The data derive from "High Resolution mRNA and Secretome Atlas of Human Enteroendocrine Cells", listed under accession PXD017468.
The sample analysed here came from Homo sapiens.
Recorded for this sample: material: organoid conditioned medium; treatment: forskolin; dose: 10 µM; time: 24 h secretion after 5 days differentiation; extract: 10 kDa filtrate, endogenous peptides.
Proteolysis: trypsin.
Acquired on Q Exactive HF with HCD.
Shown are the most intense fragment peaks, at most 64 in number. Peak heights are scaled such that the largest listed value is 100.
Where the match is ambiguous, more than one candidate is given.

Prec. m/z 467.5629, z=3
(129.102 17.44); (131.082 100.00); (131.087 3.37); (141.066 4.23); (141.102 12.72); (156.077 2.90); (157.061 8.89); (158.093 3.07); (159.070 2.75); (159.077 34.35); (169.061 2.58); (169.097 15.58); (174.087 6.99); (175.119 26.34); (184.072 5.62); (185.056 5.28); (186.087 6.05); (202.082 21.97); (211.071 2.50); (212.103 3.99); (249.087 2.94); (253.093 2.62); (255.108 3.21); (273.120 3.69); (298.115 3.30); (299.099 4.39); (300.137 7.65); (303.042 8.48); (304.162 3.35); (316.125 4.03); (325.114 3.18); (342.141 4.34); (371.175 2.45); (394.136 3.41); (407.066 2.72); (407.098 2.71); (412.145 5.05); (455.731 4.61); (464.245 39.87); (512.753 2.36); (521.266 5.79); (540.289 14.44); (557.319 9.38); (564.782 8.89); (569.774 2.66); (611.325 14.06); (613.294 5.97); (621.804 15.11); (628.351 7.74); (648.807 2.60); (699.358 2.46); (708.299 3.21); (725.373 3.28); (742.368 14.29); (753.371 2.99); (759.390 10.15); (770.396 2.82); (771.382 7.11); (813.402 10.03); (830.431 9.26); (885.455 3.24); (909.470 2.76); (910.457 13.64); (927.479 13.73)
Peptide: SANSNPAMAPRER, 99%
Chemical formula: C55H93N21O20S
Monoisotopic mass: 1399.6626 Da
Precursor mass error: +3.0 ppm
Backbone bonds with an ion: 10 of 12
Protein match: Somatostatin (SST, P61278)
Protein positions: 89-101
Taxon: Homo sapiens
Precursor neutral mass: 1399.667 Da
Residues whose order the peaks leave open: S1-A2, P10-R11
What each peak is:
* 175.119 = y1
* 304.162 = y2
* 557.319 = y4
* 628.351 = y5
* 759.390 = y6
* 830.431 = y7
* 927.479 = y8
* 464.245 = y8^2+
* 521.266 = y9^2+
* 564.782 = y10^2+
* 621.804 = y11^2+
* 159.077 = b2
* 273.120 = b3
* 158.093 = y1-NH3
* 540.289 = y4-NH3
* 611.325 = y5-NH3
* 742.368 = y6-NH3
* 813.402 = y7-NH3
* 909.470 = y8-H2O
* 910.457 = y8-NH3
* 455.731 = y8-NH3^2+
* 512.753 = y9-NH3^2+
* 613.294 = y11-NH3^2+
* 648.807 = y12-NH3^2+
* 141.066 = b2-H2O
* 255.108 = b3-H2O
* 342.141 = b4-H2O
* 131.082 = a2
* 141.102 = internal PA-CO
* 169.097 = internal PA
* 174.087 = internal NS-CO
* 184.072 = internal NS-H2O
* 186.087 = internal AN
* 202.082 = internal NS
* 212.103 = internal NP
* 298.115 = internal NSN-H2O
* 300.137 = internal PAM
* 316.125 = internal NSN
* 371.175 = internal PAMA